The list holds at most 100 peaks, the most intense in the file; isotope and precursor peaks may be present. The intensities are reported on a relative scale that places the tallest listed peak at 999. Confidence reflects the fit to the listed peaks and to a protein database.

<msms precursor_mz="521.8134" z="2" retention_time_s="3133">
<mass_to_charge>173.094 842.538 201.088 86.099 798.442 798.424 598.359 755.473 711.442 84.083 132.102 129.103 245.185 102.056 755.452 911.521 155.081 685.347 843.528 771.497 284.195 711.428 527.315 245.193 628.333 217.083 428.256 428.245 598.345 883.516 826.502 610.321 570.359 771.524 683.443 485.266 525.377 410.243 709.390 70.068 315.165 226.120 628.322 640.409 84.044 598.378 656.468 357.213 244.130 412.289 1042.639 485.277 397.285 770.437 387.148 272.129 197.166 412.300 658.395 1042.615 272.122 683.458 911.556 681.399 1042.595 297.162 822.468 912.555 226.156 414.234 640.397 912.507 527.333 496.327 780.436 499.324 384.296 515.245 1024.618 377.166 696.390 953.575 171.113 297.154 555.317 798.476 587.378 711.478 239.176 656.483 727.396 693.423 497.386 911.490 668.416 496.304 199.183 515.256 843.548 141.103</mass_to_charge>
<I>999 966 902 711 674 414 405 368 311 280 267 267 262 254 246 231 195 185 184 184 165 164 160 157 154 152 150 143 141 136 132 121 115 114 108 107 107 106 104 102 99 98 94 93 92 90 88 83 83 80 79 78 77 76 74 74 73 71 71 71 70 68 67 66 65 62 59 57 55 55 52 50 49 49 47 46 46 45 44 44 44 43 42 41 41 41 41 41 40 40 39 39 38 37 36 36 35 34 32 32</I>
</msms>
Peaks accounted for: 132.102 = y(1) +L; 245.185 = y(2) +L; 656.468 = y(6); 771.497 = y(7) +D; 842.538 = y(8) +A; 201.088 = b(2) +AE; 272.122 = b(3) +A; 387.148 = b(4) +D; 515.245 = b(5) +K; 628.333 = b(6) +I; 685.347 = b(7) +G; 798.442 = b(8) +L; 911.521 = b(9) +L; 953.575 = y(9)-H2O; 610.321 = b(6)-H2O; 780.436 = b(8)-H2O; 173.094 = a(2); 244.130 = a(3); 770.437 = a(8); 1042.615 = p; 171.113 = IG internal; 284.195 = IGL internal; 315.165 = ADK internal; 357.213 = DKI internal; 412.289 = KIGL internal; 414.234 = DKIG internal; 84.044 = imm E-H2O; 86.099 = imm L/I; 102.056 = imm E; 843.548 = y(8) isotope
Top hit: AEADKIGLLL
Estimated confidence: near certain, 99%
Competing matches: none
Mods: none | Elemental formula: C47H83N11O15 | Theoretical neutral mass: 1041.6070 Da | Error: +5.0 ppm | Share of listed intensity explained: 50% | Backbone bonds with an ion: 8 of 9 | Protein match: Metalloendopeptidase OMA1, mitochondrial (OMA1, Q96E52) | Organism: Homo sapiens | Precursor neutral mass: 1041.612 Da

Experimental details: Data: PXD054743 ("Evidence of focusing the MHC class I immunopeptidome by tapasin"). Source organism: Homo sapiens. Recorded for this sample: strain: LCL 721.220; material: B-lymphoblast cell line; genotype: HLA-B*44:02 with tapasin; extract: MHC class I immunoaffinity purified peptides, acid eluted; fraction: 7. Data were acquired on peptides that had not been treated with a protease. Instrument = TripleTOF 5600.